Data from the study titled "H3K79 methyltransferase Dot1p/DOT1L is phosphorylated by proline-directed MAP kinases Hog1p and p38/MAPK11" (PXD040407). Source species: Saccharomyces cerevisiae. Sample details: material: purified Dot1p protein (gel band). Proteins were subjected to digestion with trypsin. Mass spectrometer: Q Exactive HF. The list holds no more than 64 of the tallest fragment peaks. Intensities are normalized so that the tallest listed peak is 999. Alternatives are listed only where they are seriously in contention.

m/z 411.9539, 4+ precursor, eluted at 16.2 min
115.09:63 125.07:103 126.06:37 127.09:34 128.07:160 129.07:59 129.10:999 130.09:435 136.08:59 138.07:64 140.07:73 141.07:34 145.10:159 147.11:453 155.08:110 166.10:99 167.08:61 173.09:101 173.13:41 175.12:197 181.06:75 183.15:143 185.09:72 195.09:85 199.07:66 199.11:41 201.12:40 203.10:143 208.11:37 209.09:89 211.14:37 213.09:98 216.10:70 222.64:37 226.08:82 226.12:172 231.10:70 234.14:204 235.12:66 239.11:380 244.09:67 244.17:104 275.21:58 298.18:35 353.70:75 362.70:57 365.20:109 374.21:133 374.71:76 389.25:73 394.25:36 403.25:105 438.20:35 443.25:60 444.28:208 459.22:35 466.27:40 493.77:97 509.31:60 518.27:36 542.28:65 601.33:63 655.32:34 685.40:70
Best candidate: ATENENTQRPDNKK (secure)
Mass error: +0.1 ppm
Matched intensity: 38%
Cleavages seen: 7 of 13
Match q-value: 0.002
Species: Saccharomyces cerevisiae
Residues the ladder does not order: A1-T2, E3-N6, Q8-R9, P10-D11
Matched peaks:
ion	m/z
y1-H2O	129.10
y1	147.11
y1-NH3	130.09
a2	145.10
b2-H2O	155.08
b2	173.09
y8 2+	493.77
y3	389.25
y9-NH3 2+	542.28
y5	601.33
y7 2+	443.25
y2	275.21